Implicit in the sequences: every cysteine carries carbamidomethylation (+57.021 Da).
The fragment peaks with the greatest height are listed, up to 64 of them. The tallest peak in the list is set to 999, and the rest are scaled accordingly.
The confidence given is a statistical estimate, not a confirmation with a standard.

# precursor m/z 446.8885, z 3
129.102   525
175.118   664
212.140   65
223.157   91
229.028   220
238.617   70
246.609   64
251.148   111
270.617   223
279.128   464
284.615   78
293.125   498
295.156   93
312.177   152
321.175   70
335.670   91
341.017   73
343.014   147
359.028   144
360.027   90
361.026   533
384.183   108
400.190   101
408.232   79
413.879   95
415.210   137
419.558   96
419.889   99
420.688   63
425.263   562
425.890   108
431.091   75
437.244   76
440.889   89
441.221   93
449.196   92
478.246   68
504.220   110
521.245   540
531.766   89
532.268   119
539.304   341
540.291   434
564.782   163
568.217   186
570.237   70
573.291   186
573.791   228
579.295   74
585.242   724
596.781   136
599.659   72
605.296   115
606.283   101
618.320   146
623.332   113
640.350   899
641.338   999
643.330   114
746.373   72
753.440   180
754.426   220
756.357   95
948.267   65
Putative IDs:
* KM(ox)GDHLTN(deam)LHR, very high, 98%
Mods: oxidation on M2 and deamidation on N8 | Chemical formula: C55H91N19O18S | Calculated mass: 1337.6510 Da | Matched intensity: 49% | Cleavages seen: 7 of 10 | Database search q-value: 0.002 | Protein: Ferritin light chain (FTL, P02792) | Protein positions: 144-154 | Organism: Homo sapiens
Peak assignments: 641.338 [y5+], 585.242 [b5+], 175.118 [y1+], 425.263 [y3+], 521.245 [b5-CH4SO+], 293.125 [b5++], 540.291 [y4+], 754.426 [y6+], 568.217 [b5-NH3+], 312.177 [y2+], 596.781 [y10-H2O++], 532.268 [y9++], 623.332 [y5-H2O+], 251.148 [HL internal], 400.190 [b7++], 295.156 [y2-NH3+], 441.221 [p-NH3+++], 449.196 [b8-NH3++], 223.157 [HL-CO internal], 440.889 [p-H2O+++], 408.232 [y3-NH3+], 284.615 [b5-NH3++], 437.244 [y7-H2O++], 321.175 [y5++], 212.140 [b2-CH4SO+]

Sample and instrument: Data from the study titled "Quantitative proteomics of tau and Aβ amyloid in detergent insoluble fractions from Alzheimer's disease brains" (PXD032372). Sample: Homo sapiens. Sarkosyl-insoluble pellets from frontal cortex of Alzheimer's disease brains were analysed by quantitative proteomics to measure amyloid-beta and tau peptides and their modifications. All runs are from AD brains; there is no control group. The sample: material: frontal cortex; clinical group: Alzheimer's disease. Enzymatic digestion was performed using trypsin. Peptides were fragmented with HCD and the spectra were recorded on Orbitrap Eclipse.